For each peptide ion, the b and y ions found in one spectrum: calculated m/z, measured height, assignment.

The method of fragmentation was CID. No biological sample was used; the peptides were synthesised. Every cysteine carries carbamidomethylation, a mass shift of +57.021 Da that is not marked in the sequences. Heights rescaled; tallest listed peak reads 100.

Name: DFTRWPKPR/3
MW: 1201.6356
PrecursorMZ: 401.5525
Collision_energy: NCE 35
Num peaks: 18
175.119 12 y1+
249.163 10 y4++
260.629 1 b4++
263.103 6 b2+
272.172 27 y2+
342.203 4 y5++
353.669 1 b5++
420.254 11 y6++
466.243 3 b7++
470.777 100 y7++
497.319 18 y4+
514.769 3 b8++
520.251 10 b4+
544.312 8 y8++
683.399 2 y5+
706.331 7 b5+
803.383 1 b6+
931.478 1 b7+

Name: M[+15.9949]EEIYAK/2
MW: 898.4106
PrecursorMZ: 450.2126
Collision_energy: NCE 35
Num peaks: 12
147.113 10 y1+
218.150 20 y2+
277.085 24 b2+
312.174 1 y5++
381.213 48 y3+
406.128 20 b3+
494.297 59 y4+
519.212 15 b4+
623.340 100 y5+
682.275 9 b5+
752.383 19 y6+
753.312 17 b6+

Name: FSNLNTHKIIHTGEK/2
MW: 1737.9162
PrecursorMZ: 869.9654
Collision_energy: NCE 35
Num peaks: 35
276.155 1 y2+
333.177 11 y3+
349.151 5 b3+
399.229 4 y7++
434.225 40 y4+
462.235 4 b4+
463.277 2 y8++
528.285 2 b9++
571.283 50 y5+
576.278 7 b5+
582.330 4 y10++
584.827 3 b10++
639.352 8 y11++
653.357 15 b11++
677.325 6 b6+
684.367 41 y6+
695.894 20 y12++
732.391 9 b13++
752.915 16 y13++
796.913 73 b14++
797.452 100 y7+
814.384 29 b7+
925.547 42 y8+
942.479 34 b8+
1055.563 27 b9+
1062.605 32 y9+
1163.653 21 y10+
1168.647 59 b10+
1277.696 31 y11+
1305.706 32 b11+
1390.780 3 y12+
1406.754 10 b12+
1463.775 1 b13+
1591.855 1 y14+
1592.818 1 b14+

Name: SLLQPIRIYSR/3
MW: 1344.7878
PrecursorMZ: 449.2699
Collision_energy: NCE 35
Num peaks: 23
175.119 1 y1+
201.123 21 b2+
213.111 1 y3++
262.151 1 y2+
314.207 7 b3+
347.703 1 y5++
404.245 1 y6++
404.756 1 b7++
425.214 1 y3+
442.266 4 b4+
452.772 1 y7++
461.298 1 b8++
516.801 34 y8++
538.298 1 y4+
539.319 1 b5+
573.343 100 y9++
586.345 1 b10++
629.885 1 y10++
652.403 1 b6+
694.399 1 y5+
808.504 1 b7+
921.588 1 b8+
1084.651 1 b9+

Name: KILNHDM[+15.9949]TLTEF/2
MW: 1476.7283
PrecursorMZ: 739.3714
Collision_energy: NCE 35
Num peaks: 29
242.186 1 b2+
295.129 2 y2+
355.270 2 b3+
361.203 1 b6++
396.177 5 y3+
434.721 1 b7++
469.313 1 b4+
485.245 2 b8++
505.218 1 y8++
509.261 2 y4+
541.787 13 b9++
592.311 29 b10++
606.372 7 b5+
610.308 3 y5+
618.782 1 y10++
656.832 100 b11++
675.324 1 y11++
721.399 21 b6+
757.344 3 y6+
868.435 5 b7+
872.371 1 y7+
969.482 4 b8+
1009.430 4 y8+
1082.566 27 b9+
1123.472 7 y9+
1183.614 12 b10+
1236.557 3 y10+
1312.657 1 b11+
1349.641 2 y11+

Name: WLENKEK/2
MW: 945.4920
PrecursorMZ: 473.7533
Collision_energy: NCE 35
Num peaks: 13
147.113 5 y1+
276.155 4 y2+
300.171 23 b2+
324.172 3 y5++
336.179 1 b5++
404.250 3 y3+
429.213 17 b3+
518.293 16 y4+
543.256 3 b4+
647.336 100 y5+
671.351 5 b5+
760.420 22 y6+
800.394 14 b6+

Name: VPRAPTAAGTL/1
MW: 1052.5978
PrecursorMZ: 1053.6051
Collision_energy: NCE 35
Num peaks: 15
353.230 7 b3+
361.208 1 y4+
424.267 6 b4+
432.245 1 y5+
521.319 1 b5+
533.293 1 y6+
622.367 2 b6+
630.346 11 y7+
693.404 5 b7+
701.383 9 y8+
764.441 4 b8+
821.463 5 b9+
857.484 100 y9+
922.510 20 b10+
954.537 7 y10+

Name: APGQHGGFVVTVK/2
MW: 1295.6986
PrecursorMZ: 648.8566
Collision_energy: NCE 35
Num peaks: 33
226.119 1 b3+
246.181 5 y2+
274.632 1 b6++
303.143 1 b7++
347.229 15 y3+
354.177 9 b4+
375.231 1 y7++
376.677 1 b8++
426.212 4 b9++
446.297 8 y4+
472.272 30 y9++
475.746 2 b10++
491.236 14 b5+
526.270 6 b11++
536.301 11 y10++
545.366 5 y5+
548.258 6 b6+
564.812 100 y11++
575.804 6 b12++
605.279 22 b7+
613.338 58 y12++
692.434 2 y6+
749.456 8 y7+
752.347 4 b8+
806.477 46 y8+
851.416 10 b9+
943.536 44 y9+
950.484 24 b10+
1051.532 12 b11+
1071.595 4 y10+
1128.616 9 y11+
1150.600 19 b12+
1225.669 1 y12+

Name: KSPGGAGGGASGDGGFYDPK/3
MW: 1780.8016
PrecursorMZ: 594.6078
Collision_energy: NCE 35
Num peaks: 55
180.100 1 y3++
214.119 1 b5++
216.134 2 b2+
244.166 33 y2+
278.148 1 b7++
306.659 1 b8++
313.187 1 b3+
335.166 4 y5++
335.169 4 b9++
359.193 15 y3+
363.676 1 y6++
370.688 6 b10++
392.187 3 y7++
414.204 13 b11++
427.230 1 b5+
442.715 8 b12++
449.701 4 y8++
478.211 8 y9++
498.267 4 b6+
500.228 30 b13++
521.727 11 y10++
522.256 31 y4+
528.739 24 b14++
555.289 3 b7+
557.246 10 y11++
557.250 10 b15++
585.757 38 y12++
612.310 5 b8+
614.267 2 y13++
630.784 16 b16++
642.778 3 y14++
669.324 14 y5+
669.331 14 b9+
678.297 1 y15++
706.807 2 y16++
712.315 17 b17++
726.346 13 y6+
735.318 2 y17++
740.369 16 b10+
769.829 100 b18++
783.367 27 y7+
783.845 27 y18++
818.355 8 b19++
827.361 10 y19++
827.401 10 b11+
884.422 3 b12+
898.394 12 y8+
955.416 12 y9+
999.449 2 b13+
1042.448 7 y10+
1113.485 1 y11+
1113.492 1 b15+
1170.506 1 y12+
1227.528 1 y13+
1260.560 1 b16+

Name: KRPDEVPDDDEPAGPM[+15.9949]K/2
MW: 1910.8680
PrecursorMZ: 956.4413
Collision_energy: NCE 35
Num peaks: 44
285.203 5 b2+
294.148 1 y2+
382.256 1 b3+
391.201 4 y3+
448.222 7 y4+
469.241 1 b8++
488.208 3 y9++
497.283 34 b4+
519.260 2 y5+
584.267 1 b10++
594.248 1 y11++
616.312 31 y6+
626.326 19 b5+
648.789 1 b11++
697.315 7 b12++
708.303 3 y13++
725.394 41 b6+
732.834 1 b13++
745.355 34 y7+
761.344 3 b14++
765.817 1 y14++
809.871 3 b15++
814.343 1 y15++
822.447 1 b7+
860.382 61 y8+
883.388 17 b16++
892.394 49 y16++
937.474 48 b8+
975.409 23 y9+
1052.501 62 b9+
1090.436 1 y10+
1167.528 100 b10+
1187.489 34 y11+
1286.557 12 y12+
1296.570 64 b11+
1393.623 2 b12+
1415.599 20 y13+
1464.660 17 b13+
1521.682 17 b14+
1530.626 1 y14+
1618.734 1 b15+
1627.679 11 y15+
1765.770 1 b16+
1783.780 1 y16+

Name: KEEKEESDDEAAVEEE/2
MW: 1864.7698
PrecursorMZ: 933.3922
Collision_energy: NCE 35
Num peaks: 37
277.103 2 y2+
387.187 6 b3+
406.146 8 y3+
488.217 1 b8++
505.214 9 y4+
515.282 8 b4+
545.730 2 b9++
576.251 7 y5+
610.252 1 b10++
644.325 7 b5+
645.770 6 b11++
647.288 7 y6+
681.289 16 b12++
730.823 40 b13++
740.302 1 y13++
773.368 24 b6+
776.331 9 y7+
795.344 61 b14++
859.866 100 b15++
860.400 100 b7+
869.345 5 y15++
891.358 6 y8+
975.427 35 b8+
1006.385 1 y9+
1090.453 42 b9+
1093.417 6 y10+
1219.496 30 b10+
1222.459 4 y11+
1290.533 43 b11+
1351.502 3 y12+
1361.570 58 b12+
1460.639 92 b13+
1479.597 5 y13+
1589.681 13 b14+
1608.640 5 y14+
1718.724 1 b15+
1737.682 4 y15+

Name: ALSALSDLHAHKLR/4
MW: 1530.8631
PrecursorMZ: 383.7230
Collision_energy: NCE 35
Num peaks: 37
139.438 1 y3+++
175.119 1 y1+
185.124 7 y4+++
185.128 7 b2+
208.653 1 y3++
208.803 1 y5+++
254.489 1 y6+++
272.160 1 b3+
277.182 1 y4++
288.203 1 y2+
292.184 11 y7+++
312.701 1 y5++
330.526 1 y8+++
343.198 1 b4+
359.537 3 y9+++
372.865 1 b11+++
397.232 7 y10+++
416.298 1 y3+
420.911 4 y11+++
437.772 3 y7++
449.921 100 y12+++
453.258 1 b13+++
456.282 1 b5+
487.616 2 y13+++
490.264 1 b10++
495.286 2 y8++
538.802 6 y9++
543.314 1 b6+
553.357 1 y4+
558.793 1 b11++
595.344 7 y10++
624.394 1 y5+
630.862 1 y11++
658.341 1 b7+
679.383 1 b13++
761.453 1 y6+
874.537 1 y7+

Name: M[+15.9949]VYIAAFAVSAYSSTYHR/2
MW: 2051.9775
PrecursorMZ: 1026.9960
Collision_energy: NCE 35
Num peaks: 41
312.178 2 y2+
410.174 13 b3+
475.241 7 y3+
523.258 4 b4+
536.246 2 y9++
576.289 6 y4+
585.781 1 y10++
594.296 6 b5+
621.299 1 y11++
663.321 15 y5+
665.333 9 b6+
694.833 1 y12++
730.352 2 y13++
750.353 30 y6+
765.870 3 y14++
812.401 12 b7+
822.412 7 y15++
883.438 24 b8+
903.944 15 y16++
913.416 44 y7+
939.940 1 b17++
953.478 3 y17++
982.507 29 b9+
984.453 37 y8+
1069.539 5 b10+
1071.485 100 y9+
1140.576 3 b11+
1170.554 47 y10+
1241.591 50 y11+
1303.639 5 b12+
1388.659 39 y12+
1390.671 7 b13+
1459.696 32 y13+
1477.703 1 b14+
1530.734 29 y14+
1578.751 1 b15+
1643.818 6 y15+
1741.814 1 b16+
1806.881 2 y16+
1878.873 4 b17+
1905.949 1 y17+